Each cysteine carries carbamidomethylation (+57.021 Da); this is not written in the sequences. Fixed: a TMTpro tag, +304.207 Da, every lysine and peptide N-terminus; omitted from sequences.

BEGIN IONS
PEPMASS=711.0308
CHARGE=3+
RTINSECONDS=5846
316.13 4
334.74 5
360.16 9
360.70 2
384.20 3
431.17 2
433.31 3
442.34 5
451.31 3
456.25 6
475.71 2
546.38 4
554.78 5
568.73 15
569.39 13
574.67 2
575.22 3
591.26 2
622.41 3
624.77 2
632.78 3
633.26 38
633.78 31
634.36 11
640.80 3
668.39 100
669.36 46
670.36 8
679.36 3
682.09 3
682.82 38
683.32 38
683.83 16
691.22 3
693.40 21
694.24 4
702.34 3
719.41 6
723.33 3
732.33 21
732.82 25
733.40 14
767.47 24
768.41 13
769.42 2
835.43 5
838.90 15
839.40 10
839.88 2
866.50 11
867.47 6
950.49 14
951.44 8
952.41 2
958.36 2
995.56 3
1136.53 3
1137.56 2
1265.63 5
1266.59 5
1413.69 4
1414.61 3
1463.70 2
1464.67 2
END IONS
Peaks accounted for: y4 (442.34); y6 (668.39); y6++ (334.74); y7 (767.47); y7++ (384.20); y8 (866.50); y9 (995.56); y10++ (591.26); b1 (433.31); b2 (546.38); b4 (835.43); b5 (950.49); b6 (1136.53); b6++ (568.73); b7 (1265.63); b7++ (633.26); b8++ (682.82); b9 (1463.70); b9++ (732.82); y6 isotope (669.36); y7 isotope (768.41); y8 isotope (867.47); b5 isotope (951.44); b6 isotope (1137.56); b7 isotope (1266.59); b9 isotope (1464.67)
ID: QLCEDWEVVPEPVAR
Certainty: 0.99
Modifications: only the fixed ones | Chemical formula: C88[13C]7H148N22[15N]2O29S | Mass error: -1.6 ppm | Intensity explained: 57% | Bond coverage: 9 of 14 | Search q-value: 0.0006 | Protein match: Deoxycytidine kinase (DCK, P27707) | Residues: 43-57 | Organism: Homo sapiens | Residues whose order the peaks leave open: C3-E4, P10-E11, P12-R15

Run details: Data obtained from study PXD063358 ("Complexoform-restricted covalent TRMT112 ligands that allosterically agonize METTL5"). Species of origin: Homo sapiens. Sample details: strain: Ramos; material: cells; extract: streptavidin enrichment of probe-labelled proteins (protein-directed ABPP); method: TMT multiplex, MS3, Orbitrap; multiplexed conditions: DMSO or competitors FWG-1A, FWG-1B, FWG-2A, FWG-2B (50 µM, 3 h) followed by alkyne probes FWG-3A, FWG-3B, FWG-4A, FWG-4B (10 µM, 1 h); fraction: 04. The proteins underwent trypsin digestion. Acquired with CID fragmentation. Fragments were measured at unit resolution, so match them within 0.5 m/z.